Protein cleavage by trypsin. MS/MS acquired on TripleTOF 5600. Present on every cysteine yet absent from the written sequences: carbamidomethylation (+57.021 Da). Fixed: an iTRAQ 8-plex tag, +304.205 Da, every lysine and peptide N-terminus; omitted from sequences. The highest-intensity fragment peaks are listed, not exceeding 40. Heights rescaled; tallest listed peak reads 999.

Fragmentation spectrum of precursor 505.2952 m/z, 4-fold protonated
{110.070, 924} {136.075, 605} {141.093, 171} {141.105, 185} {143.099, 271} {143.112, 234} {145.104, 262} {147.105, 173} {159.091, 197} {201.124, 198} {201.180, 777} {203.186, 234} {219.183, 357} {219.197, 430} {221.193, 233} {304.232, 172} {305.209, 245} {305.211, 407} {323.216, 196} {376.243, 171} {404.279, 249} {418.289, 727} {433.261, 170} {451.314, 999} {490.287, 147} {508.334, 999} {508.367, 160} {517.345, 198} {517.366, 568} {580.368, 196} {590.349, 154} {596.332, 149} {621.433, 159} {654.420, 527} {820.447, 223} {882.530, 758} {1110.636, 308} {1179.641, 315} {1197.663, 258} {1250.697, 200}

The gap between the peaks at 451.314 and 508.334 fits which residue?
A residue mass of 57.021, that of glycine (G), matches the observed gap of 57.020.

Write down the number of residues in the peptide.
It has 13 residues.

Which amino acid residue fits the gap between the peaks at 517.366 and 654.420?
Peak-to-peak difference 137.054; matches histidine (H), residue mass 137.059.

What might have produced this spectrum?
* IVHIDIDSAEIGK [0.99]

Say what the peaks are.
451.314 y1
508.334 y2
418.289 b1
517.366 b2
654.420 b3
882.530 b5
1110.636 b7
1197.663 b8
1179.641 b8-18
1250.697 b9-18
110.070 immonium H
305.211 intact tag

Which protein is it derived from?
Acetolactate synthase (Ahy_A08g041222, A0A445C208), residues 386 to 398 (not unique: other genes encoding it, 2).

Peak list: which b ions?
b1, b2, b3, b5, b7 and b8.